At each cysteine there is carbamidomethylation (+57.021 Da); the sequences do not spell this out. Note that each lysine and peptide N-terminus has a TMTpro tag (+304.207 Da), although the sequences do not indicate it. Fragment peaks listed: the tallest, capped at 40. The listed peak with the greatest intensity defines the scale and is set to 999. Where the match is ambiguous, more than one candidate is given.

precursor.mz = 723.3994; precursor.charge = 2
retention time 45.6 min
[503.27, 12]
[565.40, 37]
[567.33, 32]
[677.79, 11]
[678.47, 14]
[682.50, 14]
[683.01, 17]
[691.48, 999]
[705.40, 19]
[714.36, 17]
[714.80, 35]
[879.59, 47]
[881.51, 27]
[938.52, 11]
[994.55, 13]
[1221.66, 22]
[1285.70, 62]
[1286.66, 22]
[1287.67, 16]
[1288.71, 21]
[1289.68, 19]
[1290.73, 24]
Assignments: {"565.40": "y3", "879.59": "y6", "567.33": "b2", "881.51": "b5", "938.52": "b6"}
Suggested sequence: M(+15.99)DNSIGGK (0.90)
Modifications: oxidation on M1
Monoisotopic mass: 1444.7841 Da
Bonds covered: 3 of 7
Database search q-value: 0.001
From protein: Uncharacterized protein (KY5_6403c, A0A291QI82)
Species: Streptomyces formicae
Precursor neutral mass: 1444.784 Da
Termini: one end was not made by the enzyme
Stretches of unproven order: M1-D2, N3-I5, G7-K8

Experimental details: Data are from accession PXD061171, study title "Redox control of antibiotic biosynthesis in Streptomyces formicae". Source species: Streptomyces formicae. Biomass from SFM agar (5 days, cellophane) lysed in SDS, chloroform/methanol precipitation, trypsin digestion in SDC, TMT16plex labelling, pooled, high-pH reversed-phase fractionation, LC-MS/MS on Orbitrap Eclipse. Recorded for this sample: material: whole-cell biomass; medium: SFM agar; time: 5 days growth. For digestion, trypsin was used. The peptide ions were fragmented by CID; the mass spectrometer was Orbitrap Eclipse. Fragment masses are of low resolution, good to about 0.5 m/z.